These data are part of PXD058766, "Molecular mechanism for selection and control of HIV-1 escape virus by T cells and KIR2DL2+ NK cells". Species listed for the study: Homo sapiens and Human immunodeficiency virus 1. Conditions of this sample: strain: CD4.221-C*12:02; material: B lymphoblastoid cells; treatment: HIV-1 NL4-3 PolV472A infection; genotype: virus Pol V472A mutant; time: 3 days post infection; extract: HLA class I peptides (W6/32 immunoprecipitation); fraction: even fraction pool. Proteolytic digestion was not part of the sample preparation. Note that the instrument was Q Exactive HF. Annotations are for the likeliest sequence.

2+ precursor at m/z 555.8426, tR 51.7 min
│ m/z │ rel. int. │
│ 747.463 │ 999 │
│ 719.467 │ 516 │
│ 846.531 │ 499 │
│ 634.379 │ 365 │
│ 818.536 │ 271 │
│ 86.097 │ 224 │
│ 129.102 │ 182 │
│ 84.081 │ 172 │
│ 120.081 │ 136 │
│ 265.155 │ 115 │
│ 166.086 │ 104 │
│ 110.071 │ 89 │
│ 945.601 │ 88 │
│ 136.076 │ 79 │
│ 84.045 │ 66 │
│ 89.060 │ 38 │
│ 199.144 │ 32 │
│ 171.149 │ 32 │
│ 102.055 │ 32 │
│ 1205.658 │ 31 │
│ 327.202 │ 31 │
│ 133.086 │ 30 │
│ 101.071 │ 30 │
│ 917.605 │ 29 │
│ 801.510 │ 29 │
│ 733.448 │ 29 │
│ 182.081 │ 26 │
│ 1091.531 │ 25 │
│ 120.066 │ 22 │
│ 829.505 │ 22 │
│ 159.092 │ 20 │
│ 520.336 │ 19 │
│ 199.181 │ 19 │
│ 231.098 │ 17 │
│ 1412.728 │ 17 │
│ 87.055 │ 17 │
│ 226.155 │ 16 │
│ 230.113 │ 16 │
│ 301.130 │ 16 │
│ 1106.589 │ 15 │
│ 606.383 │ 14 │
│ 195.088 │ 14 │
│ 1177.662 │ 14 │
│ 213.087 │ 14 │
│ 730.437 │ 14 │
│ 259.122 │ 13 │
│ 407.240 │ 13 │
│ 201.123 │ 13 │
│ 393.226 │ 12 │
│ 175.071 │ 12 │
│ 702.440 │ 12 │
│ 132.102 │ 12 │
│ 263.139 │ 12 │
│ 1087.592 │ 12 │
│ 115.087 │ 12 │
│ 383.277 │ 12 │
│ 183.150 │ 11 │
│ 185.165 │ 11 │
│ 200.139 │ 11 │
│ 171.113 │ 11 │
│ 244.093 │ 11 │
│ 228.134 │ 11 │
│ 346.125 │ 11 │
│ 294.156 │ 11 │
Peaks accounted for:
y1 +F: 166.086
y2 +V: 265.155
b3 +LIR: 383.277
b4 +H: 520.336
b5 +N: 634.379
b6 +L: 747.463
b7 +V: 846.531
b8 +V: 945.601
b6-NH3: 730.437
b7-NH3: 829.505
a2: 199.181
a5: 606.383
a6: 719.467
a7: 818.536
a8: 917.605
internal-VV-CO: 171.149
internal-VV: 199.144
internal-NL-CO: 200.139
internal-NL: 228.134
internal-NLV: 327.202
imm. L/I: 86.097
imm. N: 87.055
imm. H: 110.071
imm. F: 120.081
Top candidate: LIRHNLVVF (high)
Theoretical neutral mass: 1109.6709 Da | Error: -0.3 ppm | Share of listed intensity explained: 76% | Cleavages seen: 6 of 8 | From protein: Intraflagellar transport protein 56 (IFT56, A0AVF1) | Organism: Homo sapiens | Order taken from the database: L1-R3
Probable second peptide in the scan: HGVLHTKFWVVDQT (3+), giving y1 120.066, b2 195.088, b3 294.156, b4 407.240, b9 1106.589, b10 1205.658